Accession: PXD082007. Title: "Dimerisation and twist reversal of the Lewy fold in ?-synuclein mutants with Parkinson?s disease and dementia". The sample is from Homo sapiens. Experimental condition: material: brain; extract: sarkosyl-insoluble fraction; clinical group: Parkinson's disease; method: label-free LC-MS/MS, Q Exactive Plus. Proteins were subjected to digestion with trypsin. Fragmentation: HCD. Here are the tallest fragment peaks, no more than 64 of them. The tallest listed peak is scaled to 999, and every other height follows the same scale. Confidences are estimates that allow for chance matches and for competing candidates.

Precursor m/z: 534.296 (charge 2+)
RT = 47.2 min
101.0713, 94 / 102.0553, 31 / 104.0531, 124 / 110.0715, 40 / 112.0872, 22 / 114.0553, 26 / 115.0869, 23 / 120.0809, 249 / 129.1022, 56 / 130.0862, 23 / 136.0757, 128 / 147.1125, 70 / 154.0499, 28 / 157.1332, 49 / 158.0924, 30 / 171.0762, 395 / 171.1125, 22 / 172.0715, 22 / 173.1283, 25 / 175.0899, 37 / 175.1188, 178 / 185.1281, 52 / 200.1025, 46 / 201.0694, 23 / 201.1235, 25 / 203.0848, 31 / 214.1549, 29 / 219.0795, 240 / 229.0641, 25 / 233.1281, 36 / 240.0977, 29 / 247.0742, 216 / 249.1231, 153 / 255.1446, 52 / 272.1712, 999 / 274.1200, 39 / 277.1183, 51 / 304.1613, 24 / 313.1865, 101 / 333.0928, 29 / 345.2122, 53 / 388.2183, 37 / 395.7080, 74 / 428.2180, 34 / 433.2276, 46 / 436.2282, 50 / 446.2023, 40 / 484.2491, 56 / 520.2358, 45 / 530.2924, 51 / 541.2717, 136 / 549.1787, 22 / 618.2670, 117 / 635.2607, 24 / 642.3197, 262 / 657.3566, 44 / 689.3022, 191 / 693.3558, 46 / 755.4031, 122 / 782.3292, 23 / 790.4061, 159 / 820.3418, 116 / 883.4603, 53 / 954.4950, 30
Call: IAQITGPPDR
Conf.: fairly high
Alternatives: IAQITGPDPR (very low)
Chemical formula: C46H78N14O15; Matched intensity: 22%; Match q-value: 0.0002
Annotation (first sequence): immonium Q (101.0713); immonium R-NH3 (112.0872); a2 (157.1332); y1-NH3 (158.0924); y1 (175.1188); b2 (185.1281); b3 (313.1865); y8-H2O^2 (433.2276); y4 (484.2491); y5 (541.2717); y6 (642.3197); y7 (755.4031); y8 (883.4603); y9 (954.4950)